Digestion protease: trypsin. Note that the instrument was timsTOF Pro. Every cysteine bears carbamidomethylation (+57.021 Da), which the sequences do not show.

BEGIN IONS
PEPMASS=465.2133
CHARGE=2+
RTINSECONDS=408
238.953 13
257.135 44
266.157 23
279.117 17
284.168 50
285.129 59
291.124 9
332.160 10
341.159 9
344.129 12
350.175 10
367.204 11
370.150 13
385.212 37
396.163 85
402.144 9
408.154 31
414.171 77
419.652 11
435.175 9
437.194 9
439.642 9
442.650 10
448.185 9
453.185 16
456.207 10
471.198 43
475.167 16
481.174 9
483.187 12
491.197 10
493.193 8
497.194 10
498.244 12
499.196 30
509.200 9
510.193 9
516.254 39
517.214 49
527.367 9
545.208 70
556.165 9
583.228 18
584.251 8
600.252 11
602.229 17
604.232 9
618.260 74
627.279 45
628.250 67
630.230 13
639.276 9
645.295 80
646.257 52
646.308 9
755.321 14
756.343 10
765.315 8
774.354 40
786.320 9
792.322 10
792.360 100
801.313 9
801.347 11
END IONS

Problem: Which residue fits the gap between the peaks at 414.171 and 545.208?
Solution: They sit 131.037 apart, and that matches methionine (M) (residue mass 131.040).

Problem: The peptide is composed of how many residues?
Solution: A total of 7 residues.

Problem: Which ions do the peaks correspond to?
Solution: 284.168 [y2], 385.212 [y3], 516.254 [y4], 645.295 [y5], 792.360 [y6], 285.129 [b2], 414.171 [b3], 545.208 [b4], 646.257 [b5], 266.157 [y2-18], 367.204 [y3-18], 498.244 [y4-18], 627.279 [y5-18], 774.354 [y6-18], 396.163 [b3-18], 628.250 [b5-18], 765.315 [b6-18], 257.135 [a2], 517.214 [a4], 618.260 [a5], 456.207 [parent-18^2+], 370.150 [int MTH], 408.154 [int FEM], 509.200 [int FEMT]

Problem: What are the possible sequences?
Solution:
- HFEMTHK - secure

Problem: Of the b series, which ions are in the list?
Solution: b2, b3, b4 and b5.